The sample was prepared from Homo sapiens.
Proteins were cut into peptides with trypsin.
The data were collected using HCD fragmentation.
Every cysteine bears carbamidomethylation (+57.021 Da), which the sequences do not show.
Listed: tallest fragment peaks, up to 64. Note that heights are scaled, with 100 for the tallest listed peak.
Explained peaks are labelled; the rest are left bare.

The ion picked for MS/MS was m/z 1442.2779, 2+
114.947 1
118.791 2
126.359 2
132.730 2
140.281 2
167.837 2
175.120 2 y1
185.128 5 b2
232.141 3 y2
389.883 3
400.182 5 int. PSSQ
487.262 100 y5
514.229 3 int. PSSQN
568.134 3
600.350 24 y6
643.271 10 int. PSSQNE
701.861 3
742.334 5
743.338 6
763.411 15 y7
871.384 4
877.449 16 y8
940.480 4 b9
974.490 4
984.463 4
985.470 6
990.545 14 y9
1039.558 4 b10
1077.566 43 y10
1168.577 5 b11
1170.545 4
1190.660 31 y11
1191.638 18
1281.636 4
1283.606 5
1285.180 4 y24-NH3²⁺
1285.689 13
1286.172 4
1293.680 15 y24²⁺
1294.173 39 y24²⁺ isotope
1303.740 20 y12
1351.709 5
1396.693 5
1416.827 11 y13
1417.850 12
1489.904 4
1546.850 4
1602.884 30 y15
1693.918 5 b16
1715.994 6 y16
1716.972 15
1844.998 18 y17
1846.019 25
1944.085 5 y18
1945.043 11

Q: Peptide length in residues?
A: Peptide length = 27 residues.

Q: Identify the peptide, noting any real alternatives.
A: ALIPSSQNEVELGELLLSLNYLPSAGR 99%

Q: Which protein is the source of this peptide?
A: Synaptotagmin-17 (SYT17, Q9BSW7), residues 311 to 337.

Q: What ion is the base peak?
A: At m/z 487.262 the ion is y5, which denotes the last 5 residues (PSAGR), charge 1+.

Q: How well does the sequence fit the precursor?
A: The calculated value is m/z 1442.2767, and the resulting error is +0.8 ppm.